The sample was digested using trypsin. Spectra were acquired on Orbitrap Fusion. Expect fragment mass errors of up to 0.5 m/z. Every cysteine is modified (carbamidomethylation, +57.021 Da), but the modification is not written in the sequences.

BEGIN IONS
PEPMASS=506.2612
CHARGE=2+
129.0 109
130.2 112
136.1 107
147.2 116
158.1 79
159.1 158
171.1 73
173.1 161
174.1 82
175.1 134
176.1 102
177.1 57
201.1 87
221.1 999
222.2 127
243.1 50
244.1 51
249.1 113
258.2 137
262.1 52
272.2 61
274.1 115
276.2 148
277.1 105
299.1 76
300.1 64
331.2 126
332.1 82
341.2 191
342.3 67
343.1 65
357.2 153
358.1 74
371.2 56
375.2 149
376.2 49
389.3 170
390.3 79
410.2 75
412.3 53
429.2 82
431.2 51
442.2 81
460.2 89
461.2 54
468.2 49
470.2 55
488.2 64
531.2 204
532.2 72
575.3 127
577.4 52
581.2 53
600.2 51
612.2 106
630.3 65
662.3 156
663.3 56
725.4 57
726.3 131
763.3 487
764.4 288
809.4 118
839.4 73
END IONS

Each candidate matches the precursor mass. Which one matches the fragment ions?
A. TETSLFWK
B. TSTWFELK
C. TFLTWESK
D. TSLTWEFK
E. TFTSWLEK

E; TFTSWLEK.

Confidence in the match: secure
Fragment matches: 129.0: y1-H2O | 147.2: y1 | 159.1: imm(W) | 221.1: a2 | 249.1: b2 | 258.2: y2-H2O | 276.2: y2 | 371.2: y3-H2O | 389.3: y3 | 575.3: y4 | 662.3: y5 | 663.3: y5 M+1 | 763.3: y6 | 764.4: y6 M+1